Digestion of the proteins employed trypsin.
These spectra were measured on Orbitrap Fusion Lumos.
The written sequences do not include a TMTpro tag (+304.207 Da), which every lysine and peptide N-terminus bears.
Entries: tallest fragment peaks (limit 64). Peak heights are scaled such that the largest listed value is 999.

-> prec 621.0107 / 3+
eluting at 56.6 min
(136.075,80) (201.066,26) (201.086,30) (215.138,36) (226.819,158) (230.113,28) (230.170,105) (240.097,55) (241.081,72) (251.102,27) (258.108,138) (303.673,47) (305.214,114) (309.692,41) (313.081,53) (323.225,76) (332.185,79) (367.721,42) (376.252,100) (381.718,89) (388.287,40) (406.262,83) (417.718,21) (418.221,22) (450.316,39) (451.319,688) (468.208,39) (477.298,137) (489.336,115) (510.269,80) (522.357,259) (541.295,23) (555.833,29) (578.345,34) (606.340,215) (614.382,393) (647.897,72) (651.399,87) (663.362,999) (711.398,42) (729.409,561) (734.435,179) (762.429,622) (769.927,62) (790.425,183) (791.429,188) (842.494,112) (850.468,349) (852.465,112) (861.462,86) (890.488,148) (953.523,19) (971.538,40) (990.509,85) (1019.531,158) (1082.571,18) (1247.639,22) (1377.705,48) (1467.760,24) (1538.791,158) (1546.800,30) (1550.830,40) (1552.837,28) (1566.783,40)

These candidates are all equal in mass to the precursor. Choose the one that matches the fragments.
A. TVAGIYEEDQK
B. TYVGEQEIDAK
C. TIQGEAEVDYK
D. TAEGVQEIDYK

It is D, TAEGVQEIDYK.

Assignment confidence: secure, 99%
Ions assigned:
y1	451.319
y2	614.382
y3	729.409
y4	842.494
y5	971.538
b1	406.262
b2	477.298
b3	606.340
b4	663.362
b5	762.429
b6	890.488
b7	1019.531
b9	1247.639
y3-H2O	711.398
y5-H2O	953.523
y6-NH3	1082.571
y6-H2O++	541.295
a3	578.345
a5	734.435
int. AE	201.086
int. QE-CO	230.113
int. QE-H2O	240.097
int. QE	258.108
immonium Y	136.075
cleaved tag	305.214